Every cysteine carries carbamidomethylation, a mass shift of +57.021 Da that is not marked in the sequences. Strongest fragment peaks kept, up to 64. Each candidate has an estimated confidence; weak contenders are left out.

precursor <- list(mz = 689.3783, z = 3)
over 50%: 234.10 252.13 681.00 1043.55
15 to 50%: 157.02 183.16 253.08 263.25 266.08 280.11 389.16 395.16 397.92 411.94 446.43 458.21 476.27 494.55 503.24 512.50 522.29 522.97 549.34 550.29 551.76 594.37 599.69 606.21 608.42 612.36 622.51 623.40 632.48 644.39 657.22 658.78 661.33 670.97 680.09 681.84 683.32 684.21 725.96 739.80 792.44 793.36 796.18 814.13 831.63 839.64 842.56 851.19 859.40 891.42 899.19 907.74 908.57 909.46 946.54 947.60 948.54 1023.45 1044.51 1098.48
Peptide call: K(+8.01)DHSK(+8.01)PISNPSDNK(+8.01)ELPK(+8.01)
How sure: 99%
Calculated mass: 2065.1110 Da; Precursor error: +1.0 ppm; Intensity explained: 43%; Backbone bonds with an ion: 8 of 17; From protein: Trans-Golgi network integral membrane protein 2 (TGOLN2, O43493); Protein's organism: Homo sapiens; Residues the ladder does not order: K1-H3, P6-I7, S8-N9, D12-E15, L16-K18
What each peak is:
mz,ion
183.16,y3^2
234.10,b2-H2O or y2-H2O
252.13,y2 or b2
389.16,b3
411.94,b7^2
458.21,b4-H2O
476.27,b4
503.24,b9-H2O^2
512.50,b9^2
522.29,y9^2
551.76,b10-H2O^2
594.37,b5-H2O
612.36,b5
683.32,precursor-H2O^3
796.18,y14^2
839.64,y15^2
859.40,y7
899.19,b16-H2O^2 or y16-H2O^2
946.54,y8
947.60,y8 M+1
1023.45,b9
1043.55,y9
1044.51,y9 M+1

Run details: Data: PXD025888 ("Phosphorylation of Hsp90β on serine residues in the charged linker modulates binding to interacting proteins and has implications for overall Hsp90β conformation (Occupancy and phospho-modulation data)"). The sample is from Homo sapiens. The instrument in this experiment was Orbitrap Fusion. Fragment tolerance: 0.5 m/z.